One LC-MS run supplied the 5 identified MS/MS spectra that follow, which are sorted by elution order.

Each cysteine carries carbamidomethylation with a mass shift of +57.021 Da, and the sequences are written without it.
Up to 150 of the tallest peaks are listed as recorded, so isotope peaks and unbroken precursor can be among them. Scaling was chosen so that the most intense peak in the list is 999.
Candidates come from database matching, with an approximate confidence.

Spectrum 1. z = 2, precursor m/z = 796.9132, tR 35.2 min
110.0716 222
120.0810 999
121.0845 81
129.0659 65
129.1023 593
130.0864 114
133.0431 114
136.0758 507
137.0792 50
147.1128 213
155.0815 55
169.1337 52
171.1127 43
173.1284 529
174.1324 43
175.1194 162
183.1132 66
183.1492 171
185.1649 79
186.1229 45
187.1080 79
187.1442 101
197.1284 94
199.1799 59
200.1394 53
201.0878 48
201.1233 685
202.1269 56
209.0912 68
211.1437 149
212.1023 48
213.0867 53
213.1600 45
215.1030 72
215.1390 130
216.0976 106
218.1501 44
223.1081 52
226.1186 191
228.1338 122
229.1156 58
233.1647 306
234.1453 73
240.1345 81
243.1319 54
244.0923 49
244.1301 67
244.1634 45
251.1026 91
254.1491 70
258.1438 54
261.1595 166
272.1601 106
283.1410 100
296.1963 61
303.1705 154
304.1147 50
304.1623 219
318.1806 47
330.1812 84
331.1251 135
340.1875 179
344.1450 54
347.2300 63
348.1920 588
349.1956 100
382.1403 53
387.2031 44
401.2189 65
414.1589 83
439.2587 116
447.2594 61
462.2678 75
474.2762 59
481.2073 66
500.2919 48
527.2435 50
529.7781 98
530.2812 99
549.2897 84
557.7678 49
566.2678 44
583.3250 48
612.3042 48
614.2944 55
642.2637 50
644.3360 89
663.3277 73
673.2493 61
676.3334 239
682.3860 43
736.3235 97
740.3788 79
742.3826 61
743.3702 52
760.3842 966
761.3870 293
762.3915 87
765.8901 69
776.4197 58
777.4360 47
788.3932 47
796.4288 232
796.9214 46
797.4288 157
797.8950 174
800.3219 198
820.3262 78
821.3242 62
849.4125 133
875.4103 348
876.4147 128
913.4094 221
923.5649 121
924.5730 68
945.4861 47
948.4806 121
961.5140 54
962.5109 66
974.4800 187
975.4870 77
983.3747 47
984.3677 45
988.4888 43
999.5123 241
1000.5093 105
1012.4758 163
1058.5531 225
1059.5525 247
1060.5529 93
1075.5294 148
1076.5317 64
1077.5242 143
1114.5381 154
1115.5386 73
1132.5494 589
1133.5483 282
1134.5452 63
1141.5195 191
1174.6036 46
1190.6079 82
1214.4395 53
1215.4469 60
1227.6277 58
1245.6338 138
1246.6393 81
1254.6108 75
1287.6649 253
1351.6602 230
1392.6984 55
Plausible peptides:
1) SIFLGTVDPNSDLSK - firm
Mass error: +1.6 ppm
Bond coverage: 12 of 14
Observed mass: 1591.812 Da
Ion assignments:
120.08 imm(F)
760.38 y7
201.12 b2
129.10 y1-H2O
1132.55 y11
348.19 b3
173.13 a2
875.41 y8
761.39 y7+i
1133.55 y11+i
147.11 y1
974.48 y9
1114.54 b11-NH3
1075.53 y10
1245.63 y12
876.41 y8+i
130.09 y1-NH3
272.16 int(LGT)
349.20 b3+i
762.39 y7+2i
549.29 y5
330.18 b3-H2O
414.16 int(DPNS)
1246.64 y12+i
240.13 int(GTV-H2O)
121.08 imm(F)+i
975.49 y9+i
1115.54 b11-NH3+i
663.33 y6
234.15 y2
254.15 int(LGT-H2O)
183.11 b2-H2O
1076.53 y10+i
347.23 y3
1134.55 y11+2i
1227.63 y12-H2O
202.13 b2+i
1392.70 y13
258.14 int(GTV)
527.24 int(PNSDL)
557.77 y11-H2O(2+)
500.29 b5-H2O
318.18 int(FLG)
788.39 p-NH3(2+)
174.13 a2+i

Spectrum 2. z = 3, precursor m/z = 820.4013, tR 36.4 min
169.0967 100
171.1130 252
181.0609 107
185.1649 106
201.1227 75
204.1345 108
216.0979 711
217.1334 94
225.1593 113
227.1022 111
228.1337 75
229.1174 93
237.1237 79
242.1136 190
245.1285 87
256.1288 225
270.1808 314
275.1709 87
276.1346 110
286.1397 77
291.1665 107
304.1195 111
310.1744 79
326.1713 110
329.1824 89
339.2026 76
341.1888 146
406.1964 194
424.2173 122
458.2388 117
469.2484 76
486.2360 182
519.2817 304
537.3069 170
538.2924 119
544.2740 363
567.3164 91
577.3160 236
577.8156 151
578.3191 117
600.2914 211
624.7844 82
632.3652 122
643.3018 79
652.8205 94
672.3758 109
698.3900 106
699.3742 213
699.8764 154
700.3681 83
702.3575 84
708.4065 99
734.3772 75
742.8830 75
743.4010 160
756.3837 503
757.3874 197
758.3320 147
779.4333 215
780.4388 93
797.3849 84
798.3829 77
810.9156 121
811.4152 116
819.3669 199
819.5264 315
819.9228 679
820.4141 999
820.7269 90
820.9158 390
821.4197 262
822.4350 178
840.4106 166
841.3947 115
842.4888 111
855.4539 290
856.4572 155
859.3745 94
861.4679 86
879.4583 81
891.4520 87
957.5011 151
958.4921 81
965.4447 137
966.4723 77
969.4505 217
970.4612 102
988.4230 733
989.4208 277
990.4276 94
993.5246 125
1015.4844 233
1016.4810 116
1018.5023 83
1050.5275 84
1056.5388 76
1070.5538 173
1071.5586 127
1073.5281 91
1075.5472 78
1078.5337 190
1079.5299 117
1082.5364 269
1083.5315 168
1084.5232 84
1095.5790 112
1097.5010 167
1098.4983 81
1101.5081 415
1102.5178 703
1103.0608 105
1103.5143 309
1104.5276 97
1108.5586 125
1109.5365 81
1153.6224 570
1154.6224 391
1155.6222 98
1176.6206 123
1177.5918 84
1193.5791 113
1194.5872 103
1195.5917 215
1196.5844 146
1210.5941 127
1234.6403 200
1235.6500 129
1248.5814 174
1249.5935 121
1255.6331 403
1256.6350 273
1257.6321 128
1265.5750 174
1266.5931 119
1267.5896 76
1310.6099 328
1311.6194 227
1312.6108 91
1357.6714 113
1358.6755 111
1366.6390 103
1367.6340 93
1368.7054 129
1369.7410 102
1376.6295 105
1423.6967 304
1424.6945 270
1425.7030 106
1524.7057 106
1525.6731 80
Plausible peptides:
1) PGTPAIGIDLGTTYSCVGVMQHGK - good
Mass error: -6.7 ppm
Bond coverage: 16 of 23
Observed mass: 2458.182 Da
Ion assignments:
820.41 p(3+)
1102.52 y10
756.38 y7
1103.51 y10+i
855.45 y8
1015.48 y9
256.13 b3
699.37 y6
600.29 y5
757.39 y7+i
822.44 b9
1265.58 y11
537.31 b6
856.46 y8+i
341.19 y3
1176.62 b13-H2O
424.22 b5
1016.48 y9+i
204.13 y2
1524.71 y14
1366.64 y12
1367.63 y12+i
567.32 int(PAIGID)
1018.50 y19(2+)
624.78 y11-NH3(2+)
286.14 int(GID)
339.20 int(PAIG)
469.25 y4
228.13 a3

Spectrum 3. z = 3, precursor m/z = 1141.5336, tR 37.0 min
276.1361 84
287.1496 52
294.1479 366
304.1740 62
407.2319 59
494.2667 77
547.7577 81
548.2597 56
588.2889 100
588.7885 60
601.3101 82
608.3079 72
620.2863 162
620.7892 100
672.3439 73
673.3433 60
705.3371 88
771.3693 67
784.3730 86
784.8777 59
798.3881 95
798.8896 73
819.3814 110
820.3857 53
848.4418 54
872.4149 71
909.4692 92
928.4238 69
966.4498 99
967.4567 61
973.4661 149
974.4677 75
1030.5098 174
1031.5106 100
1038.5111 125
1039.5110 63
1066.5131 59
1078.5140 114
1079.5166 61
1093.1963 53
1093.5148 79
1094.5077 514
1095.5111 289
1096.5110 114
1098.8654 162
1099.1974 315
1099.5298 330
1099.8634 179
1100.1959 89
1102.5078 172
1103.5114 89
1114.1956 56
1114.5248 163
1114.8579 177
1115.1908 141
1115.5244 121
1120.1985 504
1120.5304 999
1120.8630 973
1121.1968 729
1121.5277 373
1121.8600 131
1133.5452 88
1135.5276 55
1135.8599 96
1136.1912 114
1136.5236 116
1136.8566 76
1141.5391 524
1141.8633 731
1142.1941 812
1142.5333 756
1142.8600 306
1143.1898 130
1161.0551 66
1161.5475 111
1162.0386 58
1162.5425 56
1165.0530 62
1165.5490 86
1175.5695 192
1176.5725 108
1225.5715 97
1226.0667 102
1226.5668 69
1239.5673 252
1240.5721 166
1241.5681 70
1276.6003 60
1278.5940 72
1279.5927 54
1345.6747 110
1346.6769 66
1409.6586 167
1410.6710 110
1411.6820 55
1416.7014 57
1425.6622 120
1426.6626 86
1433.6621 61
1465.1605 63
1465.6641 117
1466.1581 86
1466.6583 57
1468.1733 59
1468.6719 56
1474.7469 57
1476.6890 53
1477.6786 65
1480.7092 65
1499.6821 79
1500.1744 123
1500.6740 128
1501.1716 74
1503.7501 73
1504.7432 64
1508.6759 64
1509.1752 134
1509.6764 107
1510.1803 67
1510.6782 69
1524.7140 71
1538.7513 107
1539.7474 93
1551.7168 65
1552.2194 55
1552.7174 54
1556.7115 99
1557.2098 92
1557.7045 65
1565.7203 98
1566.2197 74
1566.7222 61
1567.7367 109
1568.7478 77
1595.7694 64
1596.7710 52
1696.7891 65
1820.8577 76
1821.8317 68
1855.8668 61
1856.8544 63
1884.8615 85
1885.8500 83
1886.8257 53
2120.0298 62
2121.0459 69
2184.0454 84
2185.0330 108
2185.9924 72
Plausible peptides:
1) FRAPEAM(ox)FQPSFLGMESAGIHETTYNSIM(ox)K - firm
Mass error: +0.2 ppm
Bond coverage: 23 of 29
Observed mass: 3421.579 Da
Ion assignments:
1120.53 p-CH4SO(3+)+i
1120.86 p-CH4SO(3+)+2i
1121.20 p-CH4SO(3+)+3i
1141.54 p(3+)
1094.51 b9
1120.20 p-CH4SO(3+)
294.15 y2
1095.51 b9+i
1239.57 y10
1175.57 y10-CH4SO
1030.51 b9-CH4SO
1102.51 y9
1409.66 y12
1240.57 y10+i
620.29 y10(2+)
973.47 y8
1509.18 b27(2+)+i
1500.67 b27-H2O(2+)+2i
1038.51 y9-CH4SO
1500.17 b27-H2O(2+)+i
1425.66 b12
1465.66 b26(2+)+i
1136.52 p-H2O(3+)+3i
1136.19 p-H2O(3+)+2i
1096.51 b9+2i
1161.55 b21(2+)+i
1345.67 y12-CH4SO
1410.67 y12+i
819.38 b7
1567.74 y14
2185.03 b20+i
1176.57 y10-CH4SO+i
1538.75 b13
1509.68 b27(2+)+2i
1226.07 b22(2+)+i
620.79 y10(2+)+i
1031.51 b9-CH4SO+i
588.29 y10-CH4SO(2+)
1556.71 b28-NH3(2+)
966.45 b8
1225.57 b22(2+)
1135.86 p-H2O(3+)+i
798.39 b14(2+)
1539.75 b13+i
909.47 y8-CH4SO
1557.21 b28-NH3(2+)+i
1103.51 y9+i
705.34 y12(2+)
1426.66 b12+i
784.37 y14(2+)
1466.16 b26(2+)+2i
1165.55 y21(2+)+i
1884.86 y17
2184.05 b20
276.14 y2-H2O
1885.85 y17+i
601.31 b5
547.76 b9(2+)
1499.68 b27-H2O(2+)
1568.75 y14+i
494.27 y4
1820.86 y17-CH4SO
974.47 y8+i
1501.17 b27-H2O(2+)+3i
1503.75 y14-CH4SO
672.34 b6
798.89 b14(2+)+i
608.31 y5
1278.59 b11
872.41 y7
1241.57 y10+2i
2121.05 b20-CH4SO+i
928.42 b16(2+)
1226.57 b22(2+)+2i
771.37 y6
1510.18 b27(2+)+3i
1161.06 b21(2+)
1346.68 y12-CH4SO+i
1480.71 y13
1557.70 b28-NH3(2+)+2i
1696.79 y15
1508.68 b27(2+)
1595.77 b14
1504.74 y14-CH4SO+i
1465.16 b26(2+)
1856.85 b16+i
1039.51 y9-CH4SO+i
1165.05 y21(2+)
2120.03 b20-CH4SO
304.17 b2
967.46 b8+i
1855.87 b16
673.34 y12-CH4SO(2+)
588.79 y10-CH4SO(2+)+i
1066.51 a9
784.88 y14(2+)+i
407.23 y3
1474.75 b13-CH4SO
1466.66 b26(2+)+3i
548.26 b9(2+)+i
1135.53 p-H2O(3+)
1411.68 y12+2i
1279.59 b11+i
820.39 b7+i
287.15 b2-NH3
1596.77 b14+i

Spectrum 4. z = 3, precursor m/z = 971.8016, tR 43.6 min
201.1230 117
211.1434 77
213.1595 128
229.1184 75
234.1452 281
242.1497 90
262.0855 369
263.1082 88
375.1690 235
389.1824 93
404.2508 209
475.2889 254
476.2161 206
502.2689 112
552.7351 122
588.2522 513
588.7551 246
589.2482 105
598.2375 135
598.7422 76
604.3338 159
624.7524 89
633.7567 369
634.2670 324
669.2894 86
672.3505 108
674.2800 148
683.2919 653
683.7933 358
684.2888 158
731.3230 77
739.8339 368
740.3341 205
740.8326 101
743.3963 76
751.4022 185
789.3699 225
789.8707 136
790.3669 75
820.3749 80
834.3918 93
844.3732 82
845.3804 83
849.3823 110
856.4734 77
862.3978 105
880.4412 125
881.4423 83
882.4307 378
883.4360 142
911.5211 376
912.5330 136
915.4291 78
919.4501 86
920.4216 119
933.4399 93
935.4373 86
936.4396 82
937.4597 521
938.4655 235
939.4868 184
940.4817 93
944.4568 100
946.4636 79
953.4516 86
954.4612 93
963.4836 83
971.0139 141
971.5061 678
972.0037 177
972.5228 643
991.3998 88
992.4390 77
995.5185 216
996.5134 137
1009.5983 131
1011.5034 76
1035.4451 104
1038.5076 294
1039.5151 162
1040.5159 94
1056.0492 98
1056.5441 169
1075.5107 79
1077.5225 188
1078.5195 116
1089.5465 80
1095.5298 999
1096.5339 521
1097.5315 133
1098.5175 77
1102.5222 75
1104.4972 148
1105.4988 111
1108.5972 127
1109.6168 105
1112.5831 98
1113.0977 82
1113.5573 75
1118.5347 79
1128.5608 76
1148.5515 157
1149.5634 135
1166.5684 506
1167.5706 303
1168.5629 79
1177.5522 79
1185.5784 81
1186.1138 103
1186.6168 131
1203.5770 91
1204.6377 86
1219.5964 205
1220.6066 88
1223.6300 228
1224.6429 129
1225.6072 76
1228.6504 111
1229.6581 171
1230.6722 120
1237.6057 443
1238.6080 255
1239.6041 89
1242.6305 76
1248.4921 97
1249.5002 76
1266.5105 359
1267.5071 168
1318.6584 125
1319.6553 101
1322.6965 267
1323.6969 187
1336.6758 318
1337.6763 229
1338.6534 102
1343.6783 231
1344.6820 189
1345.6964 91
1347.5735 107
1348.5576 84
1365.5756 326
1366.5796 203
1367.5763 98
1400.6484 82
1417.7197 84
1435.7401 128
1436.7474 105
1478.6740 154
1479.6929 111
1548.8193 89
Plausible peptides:
1) NM(ox)ITGTSQADCAVLVVAAGTGEFEAGISK - firm
Mass error: -2.3 ppm
Bond coverage: 21 of 28
Observed mass: 2912.383 Da
Ion assignments:
1095.53 y11
937.46 y9
1096.53 y11+i
1166.57 y12
1237.61 y13
262.09 b2
1266.51 b12
1365.58 b13
1336.68 y14
1167.57 y12+i
1038.51 y10
234.15 y2
1238.61 y13+i
475.29 y5
938.47 y9+i
375.17 b3
1337.68 y14+i
404.25 y4
476.22 b4
1219.60 y25(2+)
1366.58 b13+i
1077.52 y11-H2O
751.40 y7
1267.51 b12+i
1039.52 y10+i
604.33 y6
1148.55 y12-H2O
1478.67 b14
1149.56 y12-H2O+i
1097.53 y11+2i
1435.74 y15
213.16 int(VL)
1318.66 y14-H2O
880.44 y8
920.42 b9
201.12 int(IS)
1078.52 y11-H2O+i
849.38 b8
1347.57 b13-H2O
1436.75 y15+i
1035.45 b10
1319.66 y14-H2O+i
1367.58 b13+2i
1248.49 b12-H2O
1040.52 y10+2i
242.15 int(VAA)
1239.60 y13+2i
1548.82 y16
919.45 y9-H2O
1348.56 b13-NH3
1417.72 y15-H2O
881.44 y8+i
1249.50 b12-H2O+i

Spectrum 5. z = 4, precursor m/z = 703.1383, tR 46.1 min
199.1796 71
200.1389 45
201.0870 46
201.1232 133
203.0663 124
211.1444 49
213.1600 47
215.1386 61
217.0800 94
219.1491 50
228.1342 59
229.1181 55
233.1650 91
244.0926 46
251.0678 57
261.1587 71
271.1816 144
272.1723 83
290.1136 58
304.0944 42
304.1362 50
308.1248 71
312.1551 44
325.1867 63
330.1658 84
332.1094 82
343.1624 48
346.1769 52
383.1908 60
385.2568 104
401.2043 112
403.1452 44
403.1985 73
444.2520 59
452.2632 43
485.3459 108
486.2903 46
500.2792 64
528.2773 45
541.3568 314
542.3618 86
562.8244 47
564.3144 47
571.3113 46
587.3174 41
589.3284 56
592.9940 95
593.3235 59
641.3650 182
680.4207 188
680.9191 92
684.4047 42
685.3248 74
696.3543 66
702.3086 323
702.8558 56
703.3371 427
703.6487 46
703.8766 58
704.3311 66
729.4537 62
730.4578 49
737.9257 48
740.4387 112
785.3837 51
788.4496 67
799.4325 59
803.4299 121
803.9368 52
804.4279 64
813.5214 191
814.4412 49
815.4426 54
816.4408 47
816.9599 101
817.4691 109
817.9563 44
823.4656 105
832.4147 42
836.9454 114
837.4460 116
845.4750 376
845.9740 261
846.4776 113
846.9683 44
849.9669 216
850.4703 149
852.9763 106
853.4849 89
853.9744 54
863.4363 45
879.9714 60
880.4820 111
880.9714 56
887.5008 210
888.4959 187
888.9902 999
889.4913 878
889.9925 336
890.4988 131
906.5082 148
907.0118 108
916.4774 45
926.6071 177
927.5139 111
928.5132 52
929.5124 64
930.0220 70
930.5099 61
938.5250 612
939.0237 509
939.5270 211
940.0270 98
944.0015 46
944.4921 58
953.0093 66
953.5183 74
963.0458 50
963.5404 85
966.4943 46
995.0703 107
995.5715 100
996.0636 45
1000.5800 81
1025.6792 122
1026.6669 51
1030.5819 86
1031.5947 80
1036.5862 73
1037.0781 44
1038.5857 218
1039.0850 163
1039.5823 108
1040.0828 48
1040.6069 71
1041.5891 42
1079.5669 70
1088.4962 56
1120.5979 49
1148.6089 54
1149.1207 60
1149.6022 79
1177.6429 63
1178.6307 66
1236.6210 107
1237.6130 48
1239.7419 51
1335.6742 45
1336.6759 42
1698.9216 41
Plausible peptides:
1) ALTDLGYSIVSGGTDNHLLLLDLRPR - firm
Mass error: +3.8 ppm
Bond coverage: 14 of 25
Observed mass: 2808.524 Da
Ion assignments:
888.99 y16(2+)
889.49 y16(2+)+i
938.53 y17(2+)
939.02 y17(2+)+i
845.48 y15(2+)
889.99 y16(2+)+2i
541.36 y4
845.97 y15(2+)+i
1038.59 y19(2+)
939.53 y17(2+)+2i
680.42 y11(2+)
1039.09 y19(2+)+i
271.18 y4(2+)
201.12 int(SI)
890.50 y16(2+)+3i
837.45 y15-NH3(2+)+i
836.95 y15-NH3(2+)
846.48 y15(2+)+2i
401.20 b4
880.48 y16-NH3(2+)
817.47 y14(2+)+i
1039.58 y19(2+)+2i
995.07 y18(2+)
816.96 y14(2+)
995.57 y18(2+)+i
940.03 y17(2+)+3i
592.99 y16(3+)
217.08 int(TD)
680.92 y11(2+)+i
542.36 y4+i
330.17 int(LTD)
272.17 y2
308.12 int(GYS)
930.02 y17-H2O(2+)+i
788.45 y13(2+)
929.51 y17-H2O(2+)
215.14 int(LT)
879.97 y16-H2O(2+)
1149.12 y21(2+)+i
383.19 b4-H2O
593.32 y16(3+)+i
290.11 int(GYS-H2O)
229.12 int(DL)
1148.61 y21(2+)
1120.60 b11
1040.08 y19(2+)+3i
737.93 y12(2+)
213.16 int(IV)
571.31 b6
1335.67 b14
916.48 b9-H2O
312.16 int(LTD-H2O)
1336.68 b14+i

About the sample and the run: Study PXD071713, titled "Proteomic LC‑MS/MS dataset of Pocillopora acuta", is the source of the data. Biological source: Pocillopora acuta. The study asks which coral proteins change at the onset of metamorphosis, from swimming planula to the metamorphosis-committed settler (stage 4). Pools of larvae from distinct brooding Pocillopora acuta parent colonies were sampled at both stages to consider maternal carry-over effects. Experimental condition: material: whole larvae (pool of 10); time: stage 4 settler. Digestion protease: trypsin. Instrument = Q Exactive HF; fragmentation = HCD.